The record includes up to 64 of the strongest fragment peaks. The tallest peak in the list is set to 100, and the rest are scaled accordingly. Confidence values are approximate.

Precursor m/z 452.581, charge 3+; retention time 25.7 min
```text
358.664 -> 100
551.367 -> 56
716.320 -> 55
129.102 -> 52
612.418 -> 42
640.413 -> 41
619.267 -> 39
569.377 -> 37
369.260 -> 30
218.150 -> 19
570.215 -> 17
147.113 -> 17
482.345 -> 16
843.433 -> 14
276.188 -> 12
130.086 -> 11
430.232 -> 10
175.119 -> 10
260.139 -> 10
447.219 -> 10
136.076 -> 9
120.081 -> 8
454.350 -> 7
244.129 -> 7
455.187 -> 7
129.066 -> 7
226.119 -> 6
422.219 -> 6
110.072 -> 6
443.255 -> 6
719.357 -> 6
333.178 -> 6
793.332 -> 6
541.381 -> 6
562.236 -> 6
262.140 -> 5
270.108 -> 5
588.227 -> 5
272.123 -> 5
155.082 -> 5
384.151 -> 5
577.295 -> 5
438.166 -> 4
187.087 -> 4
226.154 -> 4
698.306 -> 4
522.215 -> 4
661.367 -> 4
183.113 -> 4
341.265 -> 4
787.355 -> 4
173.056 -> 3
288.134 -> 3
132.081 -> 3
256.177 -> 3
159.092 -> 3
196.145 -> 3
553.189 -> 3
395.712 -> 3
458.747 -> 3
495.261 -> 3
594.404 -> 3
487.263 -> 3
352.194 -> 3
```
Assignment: RVLISAPGDNADK
Confidence in the match: very high
Bonds covered: 10 of 12; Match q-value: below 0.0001; Protein's organism: Paracoccus denitrificans; Stretches of unproven order: R1-V2, G8-D9
Peak assignments: 147.113: y1 | 262.140: y2 | 333.178: y3 | 447.219: y4 | 619.267: y6 | 716.320: y7 | 358.664: y7(2+) | 787.355: y8 | 256.177: b2 | 369.260: b3 | 482.345: b4 | 569.377: b5 | 640.413: b6 | 129.102: y1-18 | 130.086: y1-17 | 244.129: y2-18 | 698.306: y7-18 | 551.367: b5-18 | 276.188: b5-18(2+) | 341.265: a3 | 454.350: a4 | 541.381: a5 | 612.418: a6 | 155.082: internal PG | 173.056: internal GD | 226.119: internal APG | 270.108: internal PGD | 384.151: internal PGDN | 455.187: internal PGDNA | 570.215: internal PGDNAD

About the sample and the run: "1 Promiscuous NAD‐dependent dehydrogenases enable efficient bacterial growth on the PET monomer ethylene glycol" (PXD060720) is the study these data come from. The sample was taken from Paracoccus denitrificans SD1. Experimental condition: material: cells. Protease: trypsin. Fragmentation by HCD; spectra measured on Orbitrap Exploris 480.